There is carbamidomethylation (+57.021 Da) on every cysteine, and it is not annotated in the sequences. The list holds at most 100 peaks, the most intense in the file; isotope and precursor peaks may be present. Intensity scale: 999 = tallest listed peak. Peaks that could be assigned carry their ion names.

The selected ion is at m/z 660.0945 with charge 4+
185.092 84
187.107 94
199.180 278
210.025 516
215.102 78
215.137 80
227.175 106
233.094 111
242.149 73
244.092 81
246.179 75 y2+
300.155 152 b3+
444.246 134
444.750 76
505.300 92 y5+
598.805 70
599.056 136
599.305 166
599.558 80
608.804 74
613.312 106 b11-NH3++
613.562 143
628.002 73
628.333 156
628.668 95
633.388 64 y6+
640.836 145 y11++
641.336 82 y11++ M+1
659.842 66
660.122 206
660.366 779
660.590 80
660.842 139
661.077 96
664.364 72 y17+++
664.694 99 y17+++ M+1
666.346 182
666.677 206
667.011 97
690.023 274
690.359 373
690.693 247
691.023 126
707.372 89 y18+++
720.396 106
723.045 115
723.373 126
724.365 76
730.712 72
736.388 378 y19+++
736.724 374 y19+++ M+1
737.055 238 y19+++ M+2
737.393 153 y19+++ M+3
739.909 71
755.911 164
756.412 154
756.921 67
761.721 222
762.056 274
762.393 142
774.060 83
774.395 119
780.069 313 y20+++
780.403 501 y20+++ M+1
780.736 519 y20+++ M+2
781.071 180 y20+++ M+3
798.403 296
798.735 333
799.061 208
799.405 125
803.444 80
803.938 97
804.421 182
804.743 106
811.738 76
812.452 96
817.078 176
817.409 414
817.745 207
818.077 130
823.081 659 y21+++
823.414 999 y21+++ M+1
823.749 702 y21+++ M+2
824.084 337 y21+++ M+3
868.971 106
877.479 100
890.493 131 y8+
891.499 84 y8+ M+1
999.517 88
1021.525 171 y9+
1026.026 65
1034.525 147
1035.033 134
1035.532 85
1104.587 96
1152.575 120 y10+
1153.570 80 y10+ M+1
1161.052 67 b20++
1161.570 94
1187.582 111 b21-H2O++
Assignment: GIEMSEVRLNLDKMMEQKSTAVK (0.90)
Monoisotopic mass: 2636.3336 Da; Error: +5.8 ppm; Cleavages seen: 13 of 22; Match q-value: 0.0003; Taxon: Homo sapiens; Stretches of unproven order: G1-I2, V7-D12, E16-Q17, S19-T20, V22-K23

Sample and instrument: The study's record names Homo sapiens and Mus musculus. Digest: trypsin. Which instrument? Q Exactive.